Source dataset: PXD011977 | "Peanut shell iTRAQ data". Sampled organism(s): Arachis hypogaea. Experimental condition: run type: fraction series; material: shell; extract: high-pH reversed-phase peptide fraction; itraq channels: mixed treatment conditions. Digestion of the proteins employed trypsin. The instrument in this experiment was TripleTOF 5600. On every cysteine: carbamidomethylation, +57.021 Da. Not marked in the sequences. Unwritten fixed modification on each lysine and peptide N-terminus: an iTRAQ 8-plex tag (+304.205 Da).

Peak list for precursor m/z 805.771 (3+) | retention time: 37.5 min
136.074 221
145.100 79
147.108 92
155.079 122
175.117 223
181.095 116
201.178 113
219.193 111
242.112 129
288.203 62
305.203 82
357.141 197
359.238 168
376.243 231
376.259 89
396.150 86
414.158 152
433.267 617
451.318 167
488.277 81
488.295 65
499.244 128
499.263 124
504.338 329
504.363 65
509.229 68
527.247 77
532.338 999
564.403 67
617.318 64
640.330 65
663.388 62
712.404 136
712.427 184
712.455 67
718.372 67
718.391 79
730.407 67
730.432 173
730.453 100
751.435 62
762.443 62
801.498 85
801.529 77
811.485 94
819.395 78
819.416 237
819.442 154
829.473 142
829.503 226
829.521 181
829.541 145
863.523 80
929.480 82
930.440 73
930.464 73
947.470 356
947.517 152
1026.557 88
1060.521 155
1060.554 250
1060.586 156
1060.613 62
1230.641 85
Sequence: AGVPTVPGSDGLLQTTEEAIR [very strong, 99%]
Bonds covered: 15 of 20; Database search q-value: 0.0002
Ion assignments: 155.079 -> PG internal; 175.117 -> y1; 242.112 -> PGS internal; 288.203 -> y2; 359.238 -> y3; 376.243 -> b1; 414.158 -> PGSDG internal; 433.267 -> b2; 488.277 -> y4; 504.338 -> a3; 532.338 -> b3; 617.318 -> y5; 712.427 -> b5-18; 718.372 -> y6; 730.432 -> b5; 811.485 -> b6-18; 819.416 -> y7; 829.503 -> b6; 930.440 -> y8-17; 947.470 -> y8; 1060.554 -> y9; 1230.641 -> y11